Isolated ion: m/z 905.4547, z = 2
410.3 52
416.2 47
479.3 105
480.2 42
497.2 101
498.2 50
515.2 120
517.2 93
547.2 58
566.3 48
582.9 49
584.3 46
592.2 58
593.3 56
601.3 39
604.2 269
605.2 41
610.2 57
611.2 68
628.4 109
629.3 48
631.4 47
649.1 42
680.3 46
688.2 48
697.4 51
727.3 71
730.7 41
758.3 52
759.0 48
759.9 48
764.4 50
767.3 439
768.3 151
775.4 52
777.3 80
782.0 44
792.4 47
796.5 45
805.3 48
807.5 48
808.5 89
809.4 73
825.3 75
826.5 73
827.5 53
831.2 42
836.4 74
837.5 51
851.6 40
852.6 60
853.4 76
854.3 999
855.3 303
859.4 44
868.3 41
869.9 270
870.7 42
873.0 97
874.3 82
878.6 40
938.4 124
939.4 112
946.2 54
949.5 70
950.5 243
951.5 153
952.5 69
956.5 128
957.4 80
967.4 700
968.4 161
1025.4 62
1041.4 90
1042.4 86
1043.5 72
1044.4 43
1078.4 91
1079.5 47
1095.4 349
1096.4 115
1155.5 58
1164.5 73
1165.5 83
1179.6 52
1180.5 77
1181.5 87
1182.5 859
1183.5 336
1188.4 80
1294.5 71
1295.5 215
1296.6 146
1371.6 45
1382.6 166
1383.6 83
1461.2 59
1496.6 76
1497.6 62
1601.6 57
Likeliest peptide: EALNSLSQLSYSTSSSK[Label:13C(6)15N(2)] [99%]
PTMs: a heavy SILAC label on K17; Explained intensity: 69%; Protein match: Ankycorbin (RAI14, Q9P0K7); Protein positions: 896-912; Order not shown by the fragments: E1-A2, S14-K17
Fragment ions: y4 (416.2); y5 +T (517.2); y6 +S (604.2); y7 +Y (767.3); y8 +S (854.3); y9 +L (967.4); y10 +Q (1095.4); y11 +S (1182.5); y12 +L (1295.5); y13 +S (1382.6); y14 +N (1496.6); y15²⁺ +L (805.3); b5 (515.2); b6 +L (628.4); b9 +SQL (956.5); b10 +S (1043.5); y8-H2O (836.4); y9-H2O (949.5); y9-NH3 (950.5); y10-NH3 (1078.4); y11-H2O (1164.5); y11-NH3 (1165.5); b5-H2O (497.2); b6-H2O (610.2); b6-NH3 (611.2); b7-H2O (697.4); b8-H2O (825.3); b9-H2O (938.4); b10-H2O (1025.4); b11-H2O (1188.4); y6 isotope (605.2); b6 isotope (629.3); y7 isotope (768.3); y8-H2O isotope (837.5); y8 isotope (855.3); y9-NH3 isotope (951.5); b9 isotope (957.4); y9 isotope (968.4); b10 isotope (1044.4); y10-NH3 isotope (1079.5); y10 isotope (1096.4); y11 isotope (1183.5); y12 isotope (1296.6); y13 isotope (1383.6); y14 isotope (1497.6)

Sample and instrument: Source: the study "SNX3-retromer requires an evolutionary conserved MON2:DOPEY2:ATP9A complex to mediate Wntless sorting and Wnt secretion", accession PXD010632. Species sampled: Homo sapiens. The study identifies interaction partners of the retromer-associated sorting nexin SNX3 in human cells to understand how SNX3-retromer sorts the Wnt chaperone Wntless. GFP, GFP-SNX3 and GFP-SNX12 expressing RPE-1 cells were SILAC-labelled, immunoisolated with GFP traps, pooled and analysed together in one multiplexed LC-MS/MS dataset. Proteolysis: trypsin. Mass spectrometer LTQ Orbitrap Velos, fragmentation CID. The fragment scans are low resolution (about ±0.5 m/z).